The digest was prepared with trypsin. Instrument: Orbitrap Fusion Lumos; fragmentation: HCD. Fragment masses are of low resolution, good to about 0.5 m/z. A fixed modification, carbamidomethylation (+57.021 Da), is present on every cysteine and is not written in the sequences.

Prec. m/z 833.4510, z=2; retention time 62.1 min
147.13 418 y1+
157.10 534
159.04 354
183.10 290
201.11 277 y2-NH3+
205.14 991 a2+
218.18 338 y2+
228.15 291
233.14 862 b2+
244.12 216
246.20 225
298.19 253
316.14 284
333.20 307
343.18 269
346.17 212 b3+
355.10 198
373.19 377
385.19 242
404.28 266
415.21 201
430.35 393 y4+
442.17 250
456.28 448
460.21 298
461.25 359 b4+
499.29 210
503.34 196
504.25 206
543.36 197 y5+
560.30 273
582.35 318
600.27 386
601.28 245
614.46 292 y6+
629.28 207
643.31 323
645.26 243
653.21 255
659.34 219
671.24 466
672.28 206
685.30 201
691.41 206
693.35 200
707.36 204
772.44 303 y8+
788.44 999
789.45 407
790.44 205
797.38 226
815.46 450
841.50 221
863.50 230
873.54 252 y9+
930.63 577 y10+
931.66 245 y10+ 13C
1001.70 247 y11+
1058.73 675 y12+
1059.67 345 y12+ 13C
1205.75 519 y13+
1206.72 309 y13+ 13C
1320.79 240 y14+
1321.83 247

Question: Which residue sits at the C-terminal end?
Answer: K (lysine).

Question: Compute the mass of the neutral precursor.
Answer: Neutral mass = 2 × (m/z − 1.00728) = 1664.887 Da.

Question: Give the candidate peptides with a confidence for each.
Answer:
- TMLDFGAGTGTAILVAK - 0.99

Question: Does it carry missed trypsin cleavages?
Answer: None present.